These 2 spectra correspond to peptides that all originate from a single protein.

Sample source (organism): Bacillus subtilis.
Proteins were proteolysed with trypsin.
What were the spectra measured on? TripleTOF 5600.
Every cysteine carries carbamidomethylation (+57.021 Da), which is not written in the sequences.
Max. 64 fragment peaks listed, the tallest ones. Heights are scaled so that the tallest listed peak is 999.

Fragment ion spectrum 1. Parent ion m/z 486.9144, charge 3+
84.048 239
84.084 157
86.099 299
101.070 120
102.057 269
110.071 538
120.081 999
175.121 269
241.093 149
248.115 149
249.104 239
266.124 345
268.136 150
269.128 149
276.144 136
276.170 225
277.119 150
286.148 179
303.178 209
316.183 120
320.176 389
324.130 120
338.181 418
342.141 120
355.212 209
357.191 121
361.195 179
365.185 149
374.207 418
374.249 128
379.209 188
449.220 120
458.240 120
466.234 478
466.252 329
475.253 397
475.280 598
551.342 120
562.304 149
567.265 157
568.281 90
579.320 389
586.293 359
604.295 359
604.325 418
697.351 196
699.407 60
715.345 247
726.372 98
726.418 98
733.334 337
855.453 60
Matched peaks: 101.070 imm. Q, 110.071 imm. H, 120.081 imm. F, 175.121 y1, 286.148 y2-NH3, 303.178 y2, 320.176 b3-H2O, 338.181 b3, 357.191 y3-NH3, 365.185 VHQ internal, 374.207 y3, 458.240 y4-NH3, 466.234 b4, 475.253 y4, 562.304 b5-NH3, 579.320 b5, 586.293 y5-H2O, 604.295 y5, 726.372 b6, 733.334 y6
Assignment: TVHQLFEETAQR (confidence 99%)

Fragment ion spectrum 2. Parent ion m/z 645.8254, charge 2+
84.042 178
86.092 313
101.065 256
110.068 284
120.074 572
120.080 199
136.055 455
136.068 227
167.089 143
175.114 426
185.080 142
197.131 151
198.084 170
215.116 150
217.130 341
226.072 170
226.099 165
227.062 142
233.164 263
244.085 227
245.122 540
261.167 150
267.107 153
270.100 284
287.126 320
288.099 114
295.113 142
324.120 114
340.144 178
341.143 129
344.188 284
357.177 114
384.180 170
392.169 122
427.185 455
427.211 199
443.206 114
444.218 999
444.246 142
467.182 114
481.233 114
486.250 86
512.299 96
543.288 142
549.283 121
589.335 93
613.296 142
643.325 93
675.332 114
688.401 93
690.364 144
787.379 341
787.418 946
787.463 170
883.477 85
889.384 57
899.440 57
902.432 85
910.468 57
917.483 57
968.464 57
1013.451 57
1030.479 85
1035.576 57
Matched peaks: 120.080 imm. F, 233.164 a2, 341.143 QDP internal, 357.177 LQD internal, 443.206 y8-NH3^2, 444.218 y4, 543.288 y5, 613.296 PFVPGD internal, 690.364 y6, 787.418 y7, 902.432 y8, 1013.451 y9-NH3, 1030.479 y9
Assignment: FLQDPFVPGDR (confidence 99%)

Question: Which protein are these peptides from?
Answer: Surfactin synthase subunit 1 (srfAA, P27206).